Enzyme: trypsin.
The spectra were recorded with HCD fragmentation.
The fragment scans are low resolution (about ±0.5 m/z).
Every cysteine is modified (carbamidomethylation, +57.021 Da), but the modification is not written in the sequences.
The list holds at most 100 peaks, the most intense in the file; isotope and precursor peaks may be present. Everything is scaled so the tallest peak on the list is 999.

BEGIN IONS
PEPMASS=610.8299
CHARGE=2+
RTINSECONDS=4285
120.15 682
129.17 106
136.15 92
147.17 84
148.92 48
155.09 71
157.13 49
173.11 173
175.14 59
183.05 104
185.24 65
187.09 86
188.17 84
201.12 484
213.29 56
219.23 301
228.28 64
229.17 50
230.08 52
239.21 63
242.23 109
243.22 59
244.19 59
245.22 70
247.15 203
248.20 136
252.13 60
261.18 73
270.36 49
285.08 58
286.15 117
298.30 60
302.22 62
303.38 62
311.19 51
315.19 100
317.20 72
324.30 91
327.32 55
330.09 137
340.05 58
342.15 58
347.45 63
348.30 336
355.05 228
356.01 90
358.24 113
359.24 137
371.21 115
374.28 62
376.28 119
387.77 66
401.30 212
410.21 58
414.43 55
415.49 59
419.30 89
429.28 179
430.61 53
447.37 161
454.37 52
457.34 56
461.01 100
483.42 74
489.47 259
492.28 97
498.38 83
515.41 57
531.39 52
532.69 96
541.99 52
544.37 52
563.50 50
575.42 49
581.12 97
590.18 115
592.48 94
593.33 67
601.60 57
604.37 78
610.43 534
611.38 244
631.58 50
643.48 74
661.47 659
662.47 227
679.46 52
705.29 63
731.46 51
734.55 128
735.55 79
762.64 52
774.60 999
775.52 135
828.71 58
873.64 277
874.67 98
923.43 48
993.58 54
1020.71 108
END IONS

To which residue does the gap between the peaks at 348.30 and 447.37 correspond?
A residue mass of 99.07, that of valine (V), matches the observed gap of 99.07.

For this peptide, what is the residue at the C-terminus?
Lysine, K.

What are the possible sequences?
  EAFVLGDIQTK (99%)

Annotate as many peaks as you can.
120.15 (F immonium), 129.17 (y1-H2O), 147.17 (y1), 201.12 (b2), 348.30 (b3), 376.28 (y3), 419.30 (a4), 429.28 (b4-H2O), 447.37 (b4), 489.47 (y4), 604.37 (y5), 643.48 (y6-H2O), 661.47 (y6), 662.47 (y6 M+1), 774.60 (y7), 775.52 (y7 M+1), 873.64 (y8), 874.67 (y8 M+1), 1020.71 (y9)

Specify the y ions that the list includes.
y1, y3, y4, y5, y6, y7, y8 and y9.

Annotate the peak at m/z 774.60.
The peak at m/z 774.60 is y7: the last 7 residues (LGDIQTK), charge 1+.

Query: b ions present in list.
b2, b3 and b4.

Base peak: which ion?
The peak at m/z 774.60 belongs to y7, i.e. the last 7 residues (LGDIQTK), charge 1+.